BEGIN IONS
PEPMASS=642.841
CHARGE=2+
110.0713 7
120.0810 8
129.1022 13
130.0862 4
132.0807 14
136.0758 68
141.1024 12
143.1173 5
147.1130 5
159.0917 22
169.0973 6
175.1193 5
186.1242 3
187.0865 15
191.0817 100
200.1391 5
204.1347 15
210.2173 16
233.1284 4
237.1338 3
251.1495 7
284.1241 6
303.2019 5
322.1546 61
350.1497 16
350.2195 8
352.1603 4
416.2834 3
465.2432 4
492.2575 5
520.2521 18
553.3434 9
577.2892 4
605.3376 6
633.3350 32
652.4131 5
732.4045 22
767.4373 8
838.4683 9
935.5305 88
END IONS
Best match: YWPADVHLVGK (confident, 99%)
Modifications: none
Theoretical neutral mass: 1283.6663 Da
Matched intensity: 68%
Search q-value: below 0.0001
Protein: Methionine--tRNA ligase (metG, P37465)
Protein positions: 264-274
Taxon: Bacillus subtilis
Order not fixed by the main ion series: Y1-W2
Explained peaks:
| m/z | ion |
|---|---|
| 110.0713 | imm. H |
| 129.1022 | y1-H2O |
| 130.0862 | y1-NH3 |
| 136.0758 | imm. Y |
| 141.1024 | internal PA-CO |
| 147.1130 | y1 |
| 159.0917 | imm. W |
| 169.0973 | internal PA |
| 186.1242 | y2-H2O |
| 204.1347 | y2 |
| 237.1338 | internal VH |
| 251.1495 | internal HL |
| 284.1241 | internal PAD |
| 303.2019 | y3 |
| 322.1546 | a2 |
| 350.1497 | b2 |
| 350.2195 | internal VHL |
| 352.1603 | internal DVH |
| 416.2834 | y4 |
| 465.2432 | internal DVHL |
| 520.2521 | internal PADVH |
| 553.3434 | y5 |
| 633.3350 | internal PADVHL |
| 652.4131 | y6 |
| 767.4373 | y7 |
| 838.4683 | y8 |
| 935.5305 | y9 |

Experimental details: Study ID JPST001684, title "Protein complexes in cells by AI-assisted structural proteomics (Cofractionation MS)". Sampled organism(s): Bacillus subtilis subsp. subtilis str. 168. Recorded for this sample: strain: 168. The protein sample was treated with trypsin for digestion. Acquired on Q Exactive.